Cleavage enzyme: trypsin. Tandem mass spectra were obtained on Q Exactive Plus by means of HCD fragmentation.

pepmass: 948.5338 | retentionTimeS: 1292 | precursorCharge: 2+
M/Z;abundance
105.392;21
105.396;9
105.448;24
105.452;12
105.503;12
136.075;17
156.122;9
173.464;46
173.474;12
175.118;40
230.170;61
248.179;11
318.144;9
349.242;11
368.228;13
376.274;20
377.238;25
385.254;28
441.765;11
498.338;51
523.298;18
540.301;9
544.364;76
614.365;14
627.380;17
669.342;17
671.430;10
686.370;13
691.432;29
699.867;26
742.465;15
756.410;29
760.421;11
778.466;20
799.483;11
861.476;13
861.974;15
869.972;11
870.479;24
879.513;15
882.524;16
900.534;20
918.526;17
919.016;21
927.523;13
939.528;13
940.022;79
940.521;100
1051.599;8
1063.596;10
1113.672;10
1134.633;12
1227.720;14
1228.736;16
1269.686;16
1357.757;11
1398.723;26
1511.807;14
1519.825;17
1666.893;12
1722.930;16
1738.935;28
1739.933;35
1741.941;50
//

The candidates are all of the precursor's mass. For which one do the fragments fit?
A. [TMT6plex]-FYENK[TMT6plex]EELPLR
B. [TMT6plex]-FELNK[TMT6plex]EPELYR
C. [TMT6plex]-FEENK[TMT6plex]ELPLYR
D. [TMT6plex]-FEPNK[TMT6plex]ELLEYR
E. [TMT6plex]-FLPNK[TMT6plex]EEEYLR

The answer is [TMT6plex]-FYENK[TMT6plex]EELPLR, option A. In terms of matched b and y ions, the counts are 18 for A, 5 for B, 5 for C, 5 for D and 5 for E.

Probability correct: 99%
Ion assignments:
- 940.521: precursor-NH3++ M+1
- 940.022: precursor-NH3++
- 230.170: cleaved tag
- 498.338: y4
- 175.118: y1
- 756.410: b8++
- 385.254: y3
- 1398.723: b7
- 699.867: b7++
- 377.238: b1
- 136.075: Imm-Y
- 669.342: b3
- 627.380: y5
- 1519.825: y10
- 1269.686: b6
- 861.974: b10++ M+1
- 1511.807: b8
- 1227.720: y8
- 614.365: y8++
- 861.476: b10++
- 939.528: precursor-H2O++
- 368.228: y3-NH3
- 760.421: y10++
- 349.242: a1
- 1113.672: y7
- 540.301: b2